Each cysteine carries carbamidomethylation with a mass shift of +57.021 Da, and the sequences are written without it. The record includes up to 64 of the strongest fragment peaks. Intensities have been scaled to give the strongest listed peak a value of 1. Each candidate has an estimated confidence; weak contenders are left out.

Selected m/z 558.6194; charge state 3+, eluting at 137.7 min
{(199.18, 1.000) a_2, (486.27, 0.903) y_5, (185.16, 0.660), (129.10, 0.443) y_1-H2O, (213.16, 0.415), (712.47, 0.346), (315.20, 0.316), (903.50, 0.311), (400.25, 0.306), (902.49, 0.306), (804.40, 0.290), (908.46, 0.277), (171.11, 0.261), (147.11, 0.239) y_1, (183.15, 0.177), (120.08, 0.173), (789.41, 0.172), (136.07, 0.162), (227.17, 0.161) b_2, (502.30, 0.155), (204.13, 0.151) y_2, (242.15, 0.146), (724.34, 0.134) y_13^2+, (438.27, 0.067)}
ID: LLEDMTKELDPNAGK
Confidence: 90%
Calculated mass: 1672.8342 Da
Explained intensity: 40%
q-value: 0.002
Source protein: DUF2059 domain-containing protein (PP_1756, Q88M19)
Protein positions: 153-167
Protein's organism: Pseudomonas putida

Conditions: Material from Pseudomonas putida KT2440 was analysed. Conditions of this sample: strain: PaW85 (KT2440 isogenic); material: whole cells; genotype: rluA deletion; medium: M9 glucose + casamino acids; time: mid-log phase. Cleaved with trypsin. MS instrument: LTQ Orbitrap XL.